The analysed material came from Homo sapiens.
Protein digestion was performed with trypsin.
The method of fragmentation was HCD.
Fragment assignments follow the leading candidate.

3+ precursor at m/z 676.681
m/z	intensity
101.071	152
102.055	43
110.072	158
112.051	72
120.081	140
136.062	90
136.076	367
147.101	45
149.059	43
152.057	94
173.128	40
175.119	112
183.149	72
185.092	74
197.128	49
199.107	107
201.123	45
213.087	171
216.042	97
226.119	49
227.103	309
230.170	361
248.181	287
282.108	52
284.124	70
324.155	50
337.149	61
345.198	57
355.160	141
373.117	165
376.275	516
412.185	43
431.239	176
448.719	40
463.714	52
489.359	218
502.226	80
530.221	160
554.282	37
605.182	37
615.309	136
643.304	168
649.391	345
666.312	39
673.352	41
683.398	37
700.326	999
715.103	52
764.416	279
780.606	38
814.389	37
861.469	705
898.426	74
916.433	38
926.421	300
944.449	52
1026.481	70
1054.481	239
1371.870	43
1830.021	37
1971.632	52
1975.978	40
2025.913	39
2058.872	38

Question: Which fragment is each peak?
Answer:
m/z 376.275: y1+
m/z 489.359: y2+
m/z 649.391: y3+
m/z 764.416: y4+
m/z 861.469: y5+
m/z 431.239: y5++
m/z 530.221: b2+
m/z 643.304: b3+
m/z 700.326: b4+
m/z 926.421: b6+
m/z 1054.481: b7+
m/z 502.226: a2+
m/z 615.309: a3+
m/z 898.426: a6+
m/z 1026.481: a7+
m/z 185.092: internal PD-CO
m/z 199.107: internal PE-CO
m/z 213.087: internal PD
m/z 227.103: internal PE
m/z 284.124: internal GPE
m/z 337.149: internal PEQ-H2O
m/z 355.160: internal PEQ
m/z 373.117: internal PDC(cam)
m/z 412.185: internal GPEQ
m/z 101.071: imm Q
m/z 102.055: imm E
m/z 136.076: imm Y
m/z 216.042: imm Y(ph)
m/z 230.170: whole tag

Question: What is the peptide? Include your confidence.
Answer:
- (tmt)-GY(ph)LGPEQLPDC(cam)LK(tmt) (prob. 99%)

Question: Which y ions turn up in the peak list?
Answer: y1, y2, y3, y4 and y5.

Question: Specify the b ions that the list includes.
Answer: b2, b3, b4, b6 and b7.